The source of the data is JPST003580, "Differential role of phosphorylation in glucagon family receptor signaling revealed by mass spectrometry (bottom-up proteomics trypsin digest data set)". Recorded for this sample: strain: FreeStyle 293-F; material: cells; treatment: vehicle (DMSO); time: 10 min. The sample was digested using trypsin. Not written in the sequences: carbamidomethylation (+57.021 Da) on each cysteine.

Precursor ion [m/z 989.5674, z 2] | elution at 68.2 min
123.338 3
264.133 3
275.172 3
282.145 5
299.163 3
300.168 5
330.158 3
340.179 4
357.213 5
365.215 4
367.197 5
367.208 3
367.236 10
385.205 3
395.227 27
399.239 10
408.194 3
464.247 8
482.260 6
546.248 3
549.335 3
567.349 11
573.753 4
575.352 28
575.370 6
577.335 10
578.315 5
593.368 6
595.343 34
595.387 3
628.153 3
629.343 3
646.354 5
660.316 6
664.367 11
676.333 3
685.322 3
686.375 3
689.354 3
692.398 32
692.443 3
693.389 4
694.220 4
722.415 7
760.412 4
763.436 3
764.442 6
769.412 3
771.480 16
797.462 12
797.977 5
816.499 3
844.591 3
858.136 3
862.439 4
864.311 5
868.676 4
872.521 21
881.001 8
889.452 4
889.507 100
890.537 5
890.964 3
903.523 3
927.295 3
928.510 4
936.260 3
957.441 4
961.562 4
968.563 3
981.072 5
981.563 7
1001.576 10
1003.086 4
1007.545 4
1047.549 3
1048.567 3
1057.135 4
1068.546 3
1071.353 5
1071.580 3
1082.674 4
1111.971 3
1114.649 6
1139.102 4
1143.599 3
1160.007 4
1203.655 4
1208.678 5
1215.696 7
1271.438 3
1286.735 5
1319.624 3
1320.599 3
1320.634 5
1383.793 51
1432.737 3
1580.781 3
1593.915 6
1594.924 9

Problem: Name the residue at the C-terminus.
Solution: It is lysine (K).

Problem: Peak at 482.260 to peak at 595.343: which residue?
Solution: A gap of 113.083 fits leucine or isoleucine (L/I), residue mass 113.084.

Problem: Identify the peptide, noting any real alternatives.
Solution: SLPSPLPATLETPVPAFLK
Assignment confidence: 0.99

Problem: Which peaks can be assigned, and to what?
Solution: {"y17^2+": 889.507, "y13": 1383.793, "b6": 595.343, "b7": 692.398, "y5": 575.352, "internal LPSP": 395.227, "y8": 872.521, "y7": 771.480, "y15^2+": 797.462, "a6": 567.349, "y9": 1001.576, "b6-H2O": 577.335, "y15 isotope": 1594.924, "y17-NH3^2+": 881.001, "b5-H2O": 464.247, "y11": 1215.696, "y10": 1114.649, "b5": 482.260, "internal PLPATL": 593.368, "y15": 1593.915, "y12": 1286.735, "a4": 357.213, "b4-H2O": 367.197, "internal PSP": 282.145, "internal PVPA": 365.215, "b4": 385.205, "b8": 763.436, "internal PSP-H2O": 264.133}

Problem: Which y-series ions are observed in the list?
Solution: y5, y7, y8, y9, y10, y11, y12, y13, y15 and y17.

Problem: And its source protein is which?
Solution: Nestin (NES, P48681), residues 355 to 373.

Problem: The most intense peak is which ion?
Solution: mz=889.507; ion=y17^2+; description=the last 17 residues (PSPLPATLETPVPAFLK), charge 2+